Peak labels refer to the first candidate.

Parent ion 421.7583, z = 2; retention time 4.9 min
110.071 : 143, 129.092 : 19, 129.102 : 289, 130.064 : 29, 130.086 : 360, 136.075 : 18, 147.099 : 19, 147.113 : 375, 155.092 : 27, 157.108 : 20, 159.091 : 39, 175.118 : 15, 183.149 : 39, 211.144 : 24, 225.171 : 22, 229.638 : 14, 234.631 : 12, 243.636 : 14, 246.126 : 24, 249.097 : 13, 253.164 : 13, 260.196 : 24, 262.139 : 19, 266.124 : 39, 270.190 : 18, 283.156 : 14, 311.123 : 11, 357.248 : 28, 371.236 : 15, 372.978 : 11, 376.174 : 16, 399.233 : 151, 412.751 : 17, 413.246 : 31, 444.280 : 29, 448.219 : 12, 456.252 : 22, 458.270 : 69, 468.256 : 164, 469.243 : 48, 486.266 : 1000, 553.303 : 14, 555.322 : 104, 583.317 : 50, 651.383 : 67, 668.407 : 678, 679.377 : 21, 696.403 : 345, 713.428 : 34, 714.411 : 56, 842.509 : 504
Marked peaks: y1 (147.113), y2 (260.196), y3 (357.248), y4 (444.280), b2 (270.190), b3 (399.233), b4 (486.266), b4 2+ (243.636), b5 (583.317), b6 (696.403), y1-H2O (129.102), y1-NH3 (130.086), b2-NH3 (253.164), b4-H2O (468.256), b4-NH3 (469.243), b4-H2O 2+ (234.631), b5-H2O 2+ (283.156), b6-NH3 (679.377), a3 (371.236), a4 (458.270), a5 (555.322), a6 (668.407), precursor-H2O 2+ (412.751), precursor-NH3 2+ (413.246), precursor (842.509), internal PL-CO (183.149), internal PL (211.144)
Leading candidate: RIESPLK
Posterior probability: 75%
Not ruled out: RIESPIK [10%]; RLESPLK [10%]

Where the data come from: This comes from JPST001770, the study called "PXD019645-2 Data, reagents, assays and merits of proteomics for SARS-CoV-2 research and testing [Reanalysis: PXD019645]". Digestion was done with trypsin. MS instrument: Orbitrap Fusion Lumos.